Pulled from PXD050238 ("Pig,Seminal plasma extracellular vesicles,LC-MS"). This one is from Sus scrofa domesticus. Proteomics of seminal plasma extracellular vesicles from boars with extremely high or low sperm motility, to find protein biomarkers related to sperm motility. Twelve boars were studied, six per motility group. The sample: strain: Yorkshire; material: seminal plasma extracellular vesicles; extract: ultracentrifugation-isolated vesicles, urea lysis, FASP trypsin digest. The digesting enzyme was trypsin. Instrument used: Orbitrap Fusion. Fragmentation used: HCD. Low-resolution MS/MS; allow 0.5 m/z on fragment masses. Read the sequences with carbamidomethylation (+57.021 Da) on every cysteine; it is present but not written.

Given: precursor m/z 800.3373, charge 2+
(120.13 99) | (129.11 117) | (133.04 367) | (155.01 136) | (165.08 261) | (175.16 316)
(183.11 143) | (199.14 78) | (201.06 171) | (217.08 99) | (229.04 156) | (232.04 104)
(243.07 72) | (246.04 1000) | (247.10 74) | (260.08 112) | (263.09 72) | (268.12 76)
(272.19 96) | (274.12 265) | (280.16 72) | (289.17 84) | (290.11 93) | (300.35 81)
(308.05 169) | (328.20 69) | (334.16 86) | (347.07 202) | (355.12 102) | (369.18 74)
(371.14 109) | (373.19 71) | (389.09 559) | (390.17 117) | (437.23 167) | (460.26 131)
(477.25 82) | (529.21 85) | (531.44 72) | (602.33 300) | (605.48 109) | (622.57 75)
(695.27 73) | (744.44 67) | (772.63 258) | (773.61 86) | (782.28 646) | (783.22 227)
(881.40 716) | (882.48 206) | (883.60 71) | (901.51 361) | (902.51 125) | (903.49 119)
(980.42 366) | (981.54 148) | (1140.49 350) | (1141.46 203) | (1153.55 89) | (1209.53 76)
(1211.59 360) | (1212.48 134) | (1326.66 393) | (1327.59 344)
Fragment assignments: y1 +R at 175.16 | y3 +MM at 437.23 | y5 +EE at 695.27 | y6 +S at 782.28 | y7 +V at 881.40 | y8 +V at 980.42 | y9 +C at 1140.49 | y10 +A at 1211.59 | y11 +D at 1326.66 | b2 +CL at 274.12 | b3 +D at 389.09 | b4 +A at 460.26 | y2-NH3 at 289.17 | b3-H2O at 371.14 | b5-H2O at 602.33 | a1 at 133.04 | a2 at 246.04 | b3 isotope at 390.17 | y6 isotope at 783.22 | y7 isotope at 882.48 | y8 isotope at 981.54 | y9 isotope at 1141.46 | y10 isotope at 1212.48 | y11 isotope at 1327.59
Likeliest peptide: CLDACVVSEEMMR (prob. 99%)
PTMs: only the fixed ones; Monoisotopic mass: 1598.6561 Da; Precursor error: +2.5 ppm; Measured neutral mass: 1598.660 Da; Residues the ladder does not order: C1-L2